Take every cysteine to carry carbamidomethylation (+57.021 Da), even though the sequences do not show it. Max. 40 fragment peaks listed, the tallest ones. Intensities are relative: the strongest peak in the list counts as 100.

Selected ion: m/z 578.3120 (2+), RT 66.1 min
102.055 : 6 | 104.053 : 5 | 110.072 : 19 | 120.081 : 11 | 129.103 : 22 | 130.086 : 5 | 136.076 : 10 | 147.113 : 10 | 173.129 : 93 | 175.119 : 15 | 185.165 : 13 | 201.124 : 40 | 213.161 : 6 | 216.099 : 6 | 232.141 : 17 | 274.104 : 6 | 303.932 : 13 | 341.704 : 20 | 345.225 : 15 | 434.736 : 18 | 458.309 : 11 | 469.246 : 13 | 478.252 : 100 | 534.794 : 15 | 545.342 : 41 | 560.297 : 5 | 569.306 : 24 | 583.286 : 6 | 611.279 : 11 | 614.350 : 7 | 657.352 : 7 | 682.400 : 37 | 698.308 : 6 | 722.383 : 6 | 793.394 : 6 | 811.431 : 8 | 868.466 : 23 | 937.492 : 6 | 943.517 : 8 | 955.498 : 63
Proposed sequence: SLSGEHSIIGR
Confidence in the match: confident
Calculated monoisotopic mass: 1154.6044 Da; Error: +4.4 ppm; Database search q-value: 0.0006; Protein match: Superoxide dismutase [Cu-Zn] (Sod1, P08228); Organism: Mus musculus; Neutral mass: 1154.609 Da; Stretches of unproven order: G4-E5
Fragment matches:
- 478.252: y9++
- 173.129: a2
- 955.498: y9
- 545.342: y5
- 201.124: b2
- 682.400: y6
- 569.306: parent-H2O++
- 868.466: y8
- 341.704: y6++
- 110.072: H immonium
- 434.736: y8++
- 232.141: y2
- 534.794: y10++
- 345.225: y3
- 175.119: y1
- 469.246: y9-H2O++
- 458.309: y4
- 611.279: b6
- 698.308: b7
- 583.286: a6
- 937.492: y9-H2O
- 274.104: int. SGE
- 102.055: E immonium

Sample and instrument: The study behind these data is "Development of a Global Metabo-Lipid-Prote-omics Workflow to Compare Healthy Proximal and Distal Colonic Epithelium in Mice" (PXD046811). Species of origin: Mus musculus. Sample conditions: genotype: wild type; health: healthy. Protein digestion was performed with trypsin. Recorded with HCD fragmentation (instrument: Q Exactive HF-X).